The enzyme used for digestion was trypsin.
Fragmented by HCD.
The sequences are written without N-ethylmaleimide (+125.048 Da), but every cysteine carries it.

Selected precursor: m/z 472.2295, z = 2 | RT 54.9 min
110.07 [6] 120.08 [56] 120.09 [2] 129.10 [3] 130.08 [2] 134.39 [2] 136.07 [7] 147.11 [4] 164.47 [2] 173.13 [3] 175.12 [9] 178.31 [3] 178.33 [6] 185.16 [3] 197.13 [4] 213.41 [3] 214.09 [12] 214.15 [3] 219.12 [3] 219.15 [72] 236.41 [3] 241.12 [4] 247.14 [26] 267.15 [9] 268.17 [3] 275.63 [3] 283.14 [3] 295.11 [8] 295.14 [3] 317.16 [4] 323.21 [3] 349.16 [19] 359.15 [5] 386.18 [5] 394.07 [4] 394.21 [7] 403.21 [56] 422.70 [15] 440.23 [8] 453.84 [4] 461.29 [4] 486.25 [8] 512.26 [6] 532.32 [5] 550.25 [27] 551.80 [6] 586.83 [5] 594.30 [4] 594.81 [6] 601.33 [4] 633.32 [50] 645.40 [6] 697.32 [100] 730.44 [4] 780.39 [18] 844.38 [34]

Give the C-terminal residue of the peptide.
Residue: arginine (R).

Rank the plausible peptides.
VFFM(ox)PMR
How sure: 0.99

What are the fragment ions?
120.08 is imm. F; 175.12 is y(1); 219.15 is a(2); 247.14 is b(2); 267.15 is FF-28 internal; 275.63 is y(4)^2; 295.11 is FM(ox) internal; 295.14 is FF internal; 317.16 is y(5)-64^2; 349.16 is y(5)^2; 386.18 is y(3)-17; 394.21 is b(3); 403.21 is y(3); 422.70 is y(6)^2; 440.23 is precursor-64^2; 486.25 is y(4)-64; 550.25 is y(4); 633.32 is y(5)-64; 697.32 is y(5); 780.39 is y(6)-64; 844.38 is y(6)